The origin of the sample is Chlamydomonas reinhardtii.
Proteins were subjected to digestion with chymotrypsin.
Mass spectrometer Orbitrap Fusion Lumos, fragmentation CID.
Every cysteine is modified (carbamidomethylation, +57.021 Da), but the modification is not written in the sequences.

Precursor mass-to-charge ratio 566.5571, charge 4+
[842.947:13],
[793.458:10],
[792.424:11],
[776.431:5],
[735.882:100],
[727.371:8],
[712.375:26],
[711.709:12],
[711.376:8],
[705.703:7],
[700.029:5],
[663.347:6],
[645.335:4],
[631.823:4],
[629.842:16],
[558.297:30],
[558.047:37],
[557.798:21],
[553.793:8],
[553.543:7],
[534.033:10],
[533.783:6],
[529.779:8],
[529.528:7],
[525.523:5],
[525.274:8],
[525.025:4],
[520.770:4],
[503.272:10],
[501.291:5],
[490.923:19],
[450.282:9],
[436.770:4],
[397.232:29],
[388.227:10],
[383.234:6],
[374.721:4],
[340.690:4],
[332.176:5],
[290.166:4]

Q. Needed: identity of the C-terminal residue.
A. Leucine or isoleucine [L/I].

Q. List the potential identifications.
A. KLAHETLPDQEEKRVQTQL
Assignment confidence: 99%
Lower-ranked matches: -

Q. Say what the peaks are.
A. y7 2+ (436.770) | y8 2+ (501.291) | y10 2+ (629.842) | y12 2+ (735.882) | y12 3+ (490.923) | y13 2+ (792.424) | y14 2+ (842.947) | y18 3+ (712.375) | b4 (450.282) | b5 2+ (290.166) | b6 2+ (340.690) | b7 (793.458) | b7 2+ (397.232) | b9 2+ (503.272) | b11 2+ (631.823) | b18 3+ (711.376) | y12-NH3 2+ (727.371) | b6-NH3 (663.347) | b6-NH3 2+ (332.176) | b7-NH3 (776.431) | b7-H2O 2+ (388.227) | b10-H2O 2+ (558.297) | b18 3+ 13C (711.709)